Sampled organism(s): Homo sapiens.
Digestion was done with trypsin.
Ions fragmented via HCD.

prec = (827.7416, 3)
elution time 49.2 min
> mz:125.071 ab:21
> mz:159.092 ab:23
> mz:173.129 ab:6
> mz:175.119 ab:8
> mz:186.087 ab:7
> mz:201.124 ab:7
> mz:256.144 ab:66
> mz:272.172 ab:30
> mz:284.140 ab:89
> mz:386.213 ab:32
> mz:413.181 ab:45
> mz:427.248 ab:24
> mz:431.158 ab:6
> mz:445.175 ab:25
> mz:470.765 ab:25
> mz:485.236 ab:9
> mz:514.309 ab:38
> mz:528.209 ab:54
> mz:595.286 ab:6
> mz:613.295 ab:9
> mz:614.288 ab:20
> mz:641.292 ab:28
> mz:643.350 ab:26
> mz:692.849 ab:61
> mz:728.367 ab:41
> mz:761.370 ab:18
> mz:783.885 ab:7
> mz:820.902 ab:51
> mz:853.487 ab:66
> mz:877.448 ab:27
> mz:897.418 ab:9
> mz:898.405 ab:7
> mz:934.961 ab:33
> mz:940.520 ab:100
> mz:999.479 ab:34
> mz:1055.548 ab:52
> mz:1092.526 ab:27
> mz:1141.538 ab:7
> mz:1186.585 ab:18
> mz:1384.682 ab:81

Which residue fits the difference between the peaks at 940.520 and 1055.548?
The spacing comes out at 115.028. That corresponds to aspartate (D), residue mass 115.027.

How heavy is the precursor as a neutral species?
It comes to 2480.203 Da, via (m/z − 1.00728) × 3.

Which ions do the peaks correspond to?
mz,ion
175.12,y1 +R
272.17,y2 +P
386.21,y3 +N
514.31,y4 +K
643.35,y5 +E
853.49,y7 +PL
427.25,y7(2+)
940.52,y8 +S
470.77,y8(2+)
1055.55,y9 +D
1186.59,y10 +M
1384.68,y12 +PT
692.85,y12(2+)
728.37,y13(2+) +A
820.90,y15(2+) +GQ
877.45,y16(2+) +L
934.96,y17(2+) +D
999.48,y18(2+) +E
1092.53,y19(2+) +W
201.12,b2 +LS
613.30,b5 +PWE
783.89,y14-17(2+)
595.29,b5-18
173.13,a2
186.09,internal-GQ
256.14,internal-PW-28
284.14,internal-PW
413.18,internal-PWE
431.16,internal-WED
445.18,internal-PTMD
528.21,internal-PWED
641.29,internal-PWEDL
159.09,W immonium

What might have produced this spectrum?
{"LSPWEDLGQAPTMDSPLEKNPR": "near certain"}

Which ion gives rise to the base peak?
mz=940.520; ion=y8; description=the last 8 residues (SPLEKNPR), charge 1+